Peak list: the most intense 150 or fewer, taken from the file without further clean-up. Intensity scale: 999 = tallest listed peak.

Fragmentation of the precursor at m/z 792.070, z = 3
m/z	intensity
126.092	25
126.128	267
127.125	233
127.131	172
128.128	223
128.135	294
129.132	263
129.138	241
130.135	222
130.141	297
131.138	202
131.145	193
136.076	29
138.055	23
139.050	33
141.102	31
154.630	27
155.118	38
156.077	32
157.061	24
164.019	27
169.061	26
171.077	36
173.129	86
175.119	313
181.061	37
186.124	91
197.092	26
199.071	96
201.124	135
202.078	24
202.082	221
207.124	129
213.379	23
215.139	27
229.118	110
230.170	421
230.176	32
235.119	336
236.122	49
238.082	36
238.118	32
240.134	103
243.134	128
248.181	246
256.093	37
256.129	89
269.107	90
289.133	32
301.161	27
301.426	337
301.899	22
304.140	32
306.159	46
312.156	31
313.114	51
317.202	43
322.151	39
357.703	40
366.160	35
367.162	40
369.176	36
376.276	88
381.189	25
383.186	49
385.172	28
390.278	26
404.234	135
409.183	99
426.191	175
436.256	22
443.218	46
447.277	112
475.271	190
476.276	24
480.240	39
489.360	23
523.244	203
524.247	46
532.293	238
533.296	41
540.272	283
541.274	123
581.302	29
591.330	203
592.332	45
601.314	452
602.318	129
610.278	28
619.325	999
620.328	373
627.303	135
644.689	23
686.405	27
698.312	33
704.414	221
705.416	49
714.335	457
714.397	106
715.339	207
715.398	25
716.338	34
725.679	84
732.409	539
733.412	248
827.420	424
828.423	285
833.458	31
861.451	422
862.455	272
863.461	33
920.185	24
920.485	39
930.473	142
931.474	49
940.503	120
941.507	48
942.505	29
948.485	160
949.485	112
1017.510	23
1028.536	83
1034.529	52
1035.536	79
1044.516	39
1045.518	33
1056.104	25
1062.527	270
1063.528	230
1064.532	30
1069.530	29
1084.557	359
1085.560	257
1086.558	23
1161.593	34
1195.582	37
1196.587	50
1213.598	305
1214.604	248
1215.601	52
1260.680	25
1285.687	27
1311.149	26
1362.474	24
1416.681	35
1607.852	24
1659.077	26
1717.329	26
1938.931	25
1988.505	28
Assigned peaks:
- y1 +R, 175.12
- y2 +M, 306.16
- y3 +H, 443.22
- y4 +P, 540.27
- y5 +S, 627.30
- y6 +S, 714.34
- y7 +I, 827.42
- y8 +I, 940.50
- y10 +GS, 1084.56
- y11 +E, 1213.60
- b1 +(+229.16)-S, 317.20
- b2 +S, 404.23
- b3 +A, 475.27
- b4 +G, 532.29
- b5 +S, 619.33
- b6 +L, 732.41
- b7 +E, 861.45
- b8 +S, 948.49
- b9 +N, 1062.53
- b10 +V, 1161.59
- y2-17, 289.13
- y3-17, 426.19
- y4-17, 523.24
- y5-17, 610.28
- y11-18, 1195.58
- b5-18, 601.31
- b6-18, 714.40
- b8-18, 930.47
- b9-18, 1044.52
- b13-18, 1416.68
- a3, 447.28
- a5, 591.33
- a6, 704.41
- a7, 833.46
- a8, 920.49
- a9, 1034.53
- internal-SL-28, 173.13
- internal-SL, 201.12
- internal-SN, 202.08
- internal-PH-28, 207.12
- internal-LE-28, 215.14
- internal-VE, 229.12
- internal-PH, 235.12
- internal-LE, 243.13
- internal-HM, 269.11
- internal-SPH-18, 304.14
- internal-SPH, 322.15
- internal-PHM, 366.16
- internal-SSPH, 409.18
- cleaved tag, 230.17
- reporter ion, 126.13
- reporter ion, 127.13
- reporter ion, 127.13
- reporter ion, 128.13
- reporter ion, 128.14
- reporter ion, 129.13
- reporter ion, 129.14
- reporter ion, 130.14
- reporter ion, 130.14
- reporter ion, 131.14
- reporter ion, 131.15
- internal-PH M+1, 236.12
- b3 M+1, 476.28
- y4-17 M+1, 524.25
- b4 M+1, 533.30
- y4 M+1, 541.27
- a5 M+1, 592.33
- b5-18 M+1, 602.32
- b5 M+1, 620.33
- a6 M+1, 705.42
- y6 M+1, 715.34
- b6-18 M+1, 715.40
- y6 M+2, 716.34
- b6 M+1, 733.41
- y7 M+1, 828.42
- b7 M+1, 862.46
- b7 M+2, 863.46
- b8-18 M+1, 931.47
- y8 M+1, 941.51
- y8 M+2, 942.51
- b8 M+1, 949.49
- b9-18 M+1, 1045.52
- b9 M+1, 1063.53
- b9 M+2, 1064.53
- y10 M+1, 1085.56
- y10 M+2, 1086.56
- y11-18 M+1, 1196.59
- y11 M+1, 1214.60
- y11 M+2, 1215.60
Rank 1: (+229.16)-SSAGSLESNVEGSIISSPHMR (prob. 99%)
Bonds covered: 19 of 20
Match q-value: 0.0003

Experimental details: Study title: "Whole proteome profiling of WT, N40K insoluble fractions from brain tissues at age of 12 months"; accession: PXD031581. Sampled organism(s): Mus musculus. Insoluble proteome of hippocampus from 12-month-old wild-type and N40K transgenic mice (splicing-related Alzheimer's disease model) was profiled to find protein changes in insoluble fractions. Samples were TMT-multiplexed and fractionated by basic pH reverse-phase chromatography before LC-MS/MS. Experimental condition: run type: fraction series; material: hippocampus; time: 12 months of age; extract: RIPA-insoluble fraction (8 M urea, 2% SDS); tmt mix: wild type and N40K transgenic; fraction: 34. Enzyme: trypsin. Precursors were fragmented using HCD; instrument: Q Exactive HF.